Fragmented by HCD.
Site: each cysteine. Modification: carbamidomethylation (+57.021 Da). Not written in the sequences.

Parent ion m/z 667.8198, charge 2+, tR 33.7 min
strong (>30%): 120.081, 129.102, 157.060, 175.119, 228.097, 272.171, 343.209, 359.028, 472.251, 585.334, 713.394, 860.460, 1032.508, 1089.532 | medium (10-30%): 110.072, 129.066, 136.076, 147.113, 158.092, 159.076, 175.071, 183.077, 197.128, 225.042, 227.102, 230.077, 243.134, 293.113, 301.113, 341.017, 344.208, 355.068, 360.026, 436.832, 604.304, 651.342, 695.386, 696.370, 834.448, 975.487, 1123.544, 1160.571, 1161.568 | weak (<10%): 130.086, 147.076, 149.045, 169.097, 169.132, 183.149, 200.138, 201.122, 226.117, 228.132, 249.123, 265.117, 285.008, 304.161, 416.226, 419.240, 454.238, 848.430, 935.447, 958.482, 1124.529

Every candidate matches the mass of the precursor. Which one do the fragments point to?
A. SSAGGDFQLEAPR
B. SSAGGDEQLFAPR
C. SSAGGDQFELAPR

Candidate A.

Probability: 99%
Fragment ions: 120.081 (Imm-F), 129.066 (int AG), 147.076 (a2), 157.060 (b2-18), 158.092 (y1-17), 159.076 (int SA), 169.097 (int AP), 175.071 (b2), 175.119 (y1), 228.097 (b3-18), 230.077 (int GGD), 243.134 (int LE), 272.171 (y2), 301.113 (int AGGD), 343.209 (y3), 454.238 (y4-18), 472.251 (y4), 585.334 (y5), 695.386 (y6-18), 696.370 (y6-17), 713.394 (y6), 860.460 (y7), 975.487 (y8), 1032.508 (y9), 1089.532 (y10), 1160.571 (y11), 1161.568 (y11 iso1)